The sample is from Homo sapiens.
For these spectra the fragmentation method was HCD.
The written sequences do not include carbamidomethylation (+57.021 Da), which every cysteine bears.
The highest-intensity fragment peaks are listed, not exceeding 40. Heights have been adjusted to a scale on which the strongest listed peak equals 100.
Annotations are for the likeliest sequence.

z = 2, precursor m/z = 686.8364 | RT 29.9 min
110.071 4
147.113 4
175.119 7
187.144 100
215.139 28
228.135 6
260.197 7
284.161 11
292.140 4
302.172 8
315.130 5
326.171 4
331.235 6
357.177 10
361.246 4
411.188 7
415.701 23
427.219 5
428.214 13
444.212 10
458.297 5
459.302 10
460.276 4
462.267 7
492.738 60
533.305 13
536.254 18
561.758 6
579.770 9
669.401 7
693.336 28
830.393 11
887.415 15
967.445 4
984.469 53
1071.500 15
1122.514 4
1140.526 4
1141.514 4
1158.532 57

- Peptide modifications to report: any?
  No modification to report.

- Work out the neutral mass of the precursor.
  Neutral mass = 2 × (m/z − 1.00728) = 1371.658 Da.

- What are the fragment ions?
  175.119: y1 +R | 462.267: y4 +SLS | 533.305: y5 +A | 693.336: y6 +C | 830.393: y7 +H | 415.701: y7²⁺ | 887.415: y8 +G | 444.212: y8²⁺ | 984.469: y9 +P | 492.738: y9²⁺ | 1071.500: y10 +S | 536.254: y10²⁺ | 1158.532: y11 +S | 579.770: y11²⁺ | 215.139: b2 +TI | 302.172: b3 +S | 967.445: y9-NH3 | 1140.526: y11-H2O | 1141.514: y11-NH3 | 284.161: b3-H2O | 187.144: a2 | 292.140: PGH internal | 110.071: Imm-H

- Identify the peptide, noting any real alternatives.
  TISSPGHCASLSR
Confidence: 99%

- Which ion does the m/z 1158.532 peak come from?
  You are looking at y11 at m/z 1158.532, which corresponds to the last 11 residues (SSPGHCASLSR), charge 1+.

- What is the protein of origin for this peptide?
  Regenerating islet-derived protein 3-alpha (REG3A, Q06141), residues 139 to 151.

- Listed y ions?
  y1, y4, y5, y6, y7, y8, y9, y10 and y11.

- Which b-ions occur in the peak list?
  b2 and b3.